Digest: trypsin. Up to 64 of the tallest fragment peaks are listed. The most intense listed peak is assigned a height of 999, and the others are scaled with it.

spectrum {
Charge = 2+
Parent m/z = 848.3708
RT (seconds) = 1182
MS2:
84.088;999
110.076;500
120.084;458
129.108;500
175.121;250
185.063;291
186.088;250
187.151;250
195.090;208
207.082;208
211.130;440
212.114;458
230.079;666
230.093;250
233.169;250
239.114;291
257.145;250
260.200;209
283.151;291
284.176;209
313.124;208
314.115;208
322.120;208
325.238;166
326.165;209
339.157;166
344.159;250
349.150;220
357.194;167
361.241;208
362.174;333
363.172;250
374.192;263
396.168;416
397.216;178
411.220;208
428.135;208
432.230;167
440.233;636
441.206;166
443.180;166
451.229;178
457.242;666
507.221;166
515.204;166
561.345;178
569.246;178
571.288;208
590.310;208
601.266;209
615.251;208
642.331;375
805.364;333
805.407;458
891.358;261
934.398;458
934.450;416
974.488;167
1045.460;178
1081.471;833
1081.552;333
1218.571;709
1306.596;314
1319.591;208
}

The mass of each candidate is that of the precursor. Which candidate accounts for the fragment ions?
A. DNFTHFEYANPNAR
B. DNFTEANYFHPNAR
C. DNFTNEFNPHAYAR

A, which is DNFTHFEYANPNAR. Matched b and y ion counts: 12 for A, 5 for B and 4 for C.

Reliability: almost certain
Fragment ions:
m/z 120.084: immonium F
m/z 175.121: y1
m/z 230.079: b2
m/z 349.150: a3
m/z 363.172: int NFT
m/z 440.233: y4-NH3
m/z 457.242: y4
m/z 571.288: y5
m/z 601.266: y10-NH3^2
m/z 615.251: b5
m/z 642.331: y6
m/z 805.407: y7
m/z 891.358: b7
m/z 934.450: y8
m/z 1081.471: y9
m/z 1218.571: y10
m/z 1319.591: y11